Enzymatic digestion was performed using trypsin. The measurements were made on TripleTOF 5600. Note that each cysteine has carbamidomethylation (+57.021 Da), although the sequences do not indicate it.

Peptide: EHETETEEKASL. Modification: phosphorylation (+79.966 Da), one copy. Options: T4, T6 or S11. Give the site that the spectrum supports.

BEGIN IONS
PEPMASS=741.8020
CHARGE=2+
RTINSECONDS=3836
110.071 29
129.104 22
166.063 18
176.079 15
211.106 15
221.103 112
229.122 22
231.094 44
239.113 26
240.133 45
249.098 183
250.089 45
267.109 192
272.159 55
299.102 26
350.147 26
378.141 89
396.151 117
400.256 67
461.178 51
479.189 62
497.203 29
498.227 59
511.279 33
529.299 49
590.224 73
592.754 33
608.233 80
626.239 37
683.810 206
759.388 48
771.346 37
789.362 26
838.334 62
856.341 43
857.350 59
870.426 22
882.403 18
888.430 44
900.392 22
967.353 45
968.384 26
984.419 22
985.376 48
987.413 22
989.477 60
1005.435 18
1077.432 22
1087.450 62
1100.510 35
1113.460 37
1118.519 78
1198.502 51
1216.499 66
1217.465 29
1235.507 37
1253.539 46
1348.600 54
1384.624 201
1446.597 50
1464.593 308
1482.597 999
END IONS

y4+ at 498.227, b7+ at 856.341 and b8+ at 985.376 will fit S11 but will not fit T6. It is S11, and not T4, that fits y4+ at 498.227, y7+ at 857.350 and b8+ at 985.376. S11 is the site: EHETETEEKAS[+79.9663]L.

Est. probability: 99%
Assignments:
| m/z | ion |
|---|---|
| 1482.60 | precursor+ |
| 267.11 | b2+ |
| 249.10 | b2-H2O+ |
| 396.15 | b3+ |
| 378.14 | b3-H2O+ |
| 608.23 | b5-H2O+ |
| 1118.52 | y10-H3PO4+ |
| 400.26 | y4-H3PO4+ |
| 1216.50 | y10+ |
| 838.33 | b7-H2O+ |
| 1087.45 | y9+ |
| 479.19 | b4-H2O+ |
| 989.48 | y9-H3PO4+ |
| 498.23 | y4+ |
| 857.35 | y7+ |
| 272.16 | y3-H3PO4+ |
| 1198.50 | y10-H2O+ |
| 529.30 | y5-H3PO4+ |
| 759.39 | y7-H3PO4+ |
| 985.38 | b8+ |
| 1253.54 | b11-H3PO4+ |
| 967.35 | b8-H2O+ |
| 888.43 | y8-H3PO4+ |
| 856.34 | b7+ |
| 1113.46 | b9+ |
| 626.24 | b5+ |
| 592.75 | b10++ |
| 110.07 | H immonium |
| 497.20 | b4+ |
| 968.38 | y8-H2O+ |
| 239.11 | a2+ |
| 299.10 | y2+ |